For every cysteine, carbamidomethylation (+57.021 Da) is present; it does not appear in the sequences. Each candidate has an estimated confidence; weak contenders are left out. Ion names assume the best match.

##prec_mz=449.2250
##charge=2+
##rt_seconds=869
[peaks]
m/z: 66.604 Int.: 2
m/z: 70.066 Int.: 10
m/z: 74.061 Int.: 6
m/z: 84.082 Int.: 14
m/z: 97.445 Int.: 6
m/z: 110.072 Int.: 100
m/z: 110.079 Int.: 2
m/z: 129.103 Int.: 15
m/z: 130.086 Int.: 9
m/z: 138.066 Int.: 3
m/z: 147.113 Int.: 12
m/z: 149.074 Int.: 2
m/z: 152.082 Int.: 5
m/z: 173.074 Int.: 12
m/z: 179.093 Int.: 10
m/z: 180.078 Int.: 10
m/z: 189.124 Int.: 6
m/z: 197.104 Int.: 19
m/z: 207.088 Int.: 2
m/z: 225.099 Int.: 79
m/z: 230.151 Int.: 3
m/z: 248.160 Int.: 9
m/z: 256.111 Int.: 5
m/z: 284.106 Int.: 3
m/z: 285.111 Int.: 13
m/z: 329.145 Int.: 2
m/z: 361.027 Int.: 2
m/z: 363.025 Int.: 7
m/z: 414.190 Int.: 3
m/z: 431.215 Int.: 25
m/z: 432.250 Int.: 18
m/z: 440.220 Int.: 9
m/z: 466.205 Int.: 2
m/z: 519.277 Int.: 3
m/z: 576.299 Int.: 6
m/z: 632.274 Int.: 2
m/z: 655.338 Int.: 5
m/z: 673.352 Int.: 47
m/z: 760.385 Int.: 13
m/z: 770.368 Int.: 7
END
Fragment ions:
147.113	y1 +K
248.160	y2 +T
432.250	y4 +PS
519.277	y5 +S
576.299	y6 +G
673.352	y7 +P
760.385	y8 +S
225.099	b2 +HS
466.205	b5 +PGS
129.103	y1-H2O
130.086	y1-NH3
230.151	y2-H2O
655.338	y7-H2O
207.088	b2-H2O
632.274	b7-H2O
197.104	a2
440.220	p-H2O(2+)
329.145	internal SPGS
70.066	immonium P
74.061	immonium T
84.082	immonium K-NH3
110.072	immonium H
ID: HSPGSPSTK
Estimated confidence: 99%
Mods: none | Molecular formula: C37H60N12O14 | Calculated monoisotopic mass: 896.4352 Da | Explained intensity: 76% | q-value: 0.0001 | Protein: Ankyrin-2 (Ank2, Q8C8R3) | Species: Mus musculus

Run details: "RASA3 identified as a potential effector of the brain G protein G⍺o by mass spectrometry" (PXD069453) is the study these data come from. Biological source: Mus musculus. Peptides were generated by digestion with trypsin. Measured on Q Exactive Plus (HCD).